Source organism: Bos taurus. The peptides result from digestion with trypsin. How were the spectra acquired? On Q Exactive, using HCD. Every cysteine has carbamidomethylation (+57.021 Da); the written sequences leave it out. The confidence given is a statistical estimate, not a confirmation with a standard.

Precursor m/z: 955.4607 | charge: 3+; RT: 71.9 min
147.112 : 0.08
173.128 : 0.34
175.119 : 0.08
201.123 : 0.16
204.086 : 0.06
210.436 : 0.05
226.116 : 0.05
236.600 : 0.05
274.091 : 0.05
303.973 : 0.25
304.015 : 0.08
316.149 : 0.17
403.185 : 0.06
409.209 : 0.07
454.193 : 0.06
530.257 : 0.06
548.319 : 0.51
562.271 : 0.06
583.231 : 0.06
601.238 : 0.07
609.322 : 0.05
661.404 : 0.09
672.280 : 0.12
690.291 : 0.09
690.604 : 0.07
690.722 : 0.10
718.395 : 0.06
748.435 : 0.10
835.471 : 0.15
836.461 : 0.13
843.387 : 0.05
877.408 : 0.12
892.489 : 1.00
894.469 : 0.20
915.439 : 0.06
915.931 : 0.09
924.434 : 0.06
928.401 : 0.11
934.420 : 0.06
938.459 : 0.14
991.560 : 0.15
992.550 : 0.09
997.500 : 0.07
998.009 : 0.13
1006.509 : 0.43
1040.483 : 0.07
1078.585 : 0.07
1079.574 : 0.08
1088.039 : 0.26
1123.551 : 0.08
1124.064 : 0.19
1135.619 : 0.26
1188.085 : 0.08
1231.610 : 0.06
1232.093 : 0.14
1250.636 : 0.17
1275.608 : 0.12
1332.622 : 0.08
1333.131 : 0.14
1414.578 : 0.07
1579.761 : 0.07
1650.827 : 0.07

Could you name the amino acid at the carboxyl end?
It is arginine (R).

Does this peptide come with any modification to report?
No reportable modification.

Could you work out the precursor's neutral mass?
Multiplying (m/z − 1.00728) by 3 gives a neutral mass of 2863.360 Da.

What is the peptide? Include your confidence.
#1 SLDSSEAYPQHAQSLDGSVGSSIPLYR, probability 99%

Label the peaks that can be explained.
* 173.128 = a2
* 175.119 = y1
* 201.123 = b2
* 226.116 = int(PQ)
* 316.149 = b3
* 403.185 = b4
* 548.319 = y4
* 562.271 = int(PQHAQ)
* 601.238 = b6-H2O
* 661.404 = y5
* 672.280 = b7-H2O
* 690.291 = b7
* 748.435 = y6
* 835.471 = y7
* 892.489 = y8
* 928.401 = b18-H2O(2+)
* 991.560 = y9
* 997.500 = y19-H2O(2+)
* 998.009 = y19-NH3(2+)
* 1006.509 = y19(2+)
* 1078.585 = y10
* 1088.039 = y20(2+)
* 1123.551 = y21(2+)
* 1135.619 = y11
* 1188.085 = y22(2+)
* 1231.610 = y23(2+)
* 1250.636 = y12
* 1332.622 = y25(2+)
* 1333.131 = y25(2+)+i

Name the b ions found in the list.
b2, b3, b4 and b7.

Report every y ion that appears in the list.
y1, y4, y5, y6, y7, y8, y9, y10, y11, y12, y19, y20, y21, y22, y23 and y25.

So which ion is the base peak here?
For m/z 892.489, the assignment is y8: the last 8 residues (GSSIPLYR), charge 1+.

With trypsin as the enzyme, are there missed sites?
No missed sites.